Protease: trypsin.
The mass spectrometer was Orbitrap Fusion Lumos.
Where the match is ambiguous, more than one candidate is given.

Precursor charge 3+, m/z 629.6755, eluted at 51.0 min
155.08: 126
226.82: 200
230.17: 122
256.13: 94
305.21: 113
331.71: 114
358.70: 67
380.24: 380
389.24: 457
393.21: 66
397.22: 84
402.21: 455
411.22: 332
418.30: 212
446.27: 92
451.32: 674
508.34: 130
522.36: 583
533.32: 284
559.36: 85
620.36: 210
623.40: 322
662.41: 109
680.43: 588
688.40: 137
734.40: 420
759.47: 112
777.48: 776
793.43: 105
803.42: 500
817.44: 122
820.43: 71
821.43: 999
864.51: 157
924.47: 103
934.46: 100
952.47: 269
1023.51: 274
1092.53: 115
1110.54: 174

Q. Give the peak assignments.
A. y1 +K[TMTpro] (451.32); y2 +A (522.36); y3 +T (623.40); y4 +G (680.43); y5 +P (777.48); y5²⁺ (389.24); y6 +S (864.51); b1 +[TMTpro]-I (418.30); b2 +D (533.32); b3 +S (620.36); b4 +N (734.40); b5 +S (821.43); b6 +M (952.47); b7 +A (1023.51); b8 +S (1110.54); y4-H2O (662.41); y4-H2O²⁺ (331.71); y5-H2O (759.47); y5-H2O²⁺ (380.24); b5-H2O (803.42); b6-H2O (934.46); b8-H2O (1092.53); a5 (793.43); a6 (924.47); int(PG) (155.08); int(ASP) (256.13); cleaved tag (305.21)

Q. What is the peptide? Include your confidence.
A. [TMTpro]-IDSNSMASPGTAK[TMTpro]
ID confidence: 0.99

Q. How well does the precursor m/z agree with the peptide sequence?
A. Calculated m/z 629.6761 implies an error of -0.9 ppm.

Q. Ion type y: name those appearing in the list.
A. y1, y2, y3, y4, y5 and y6.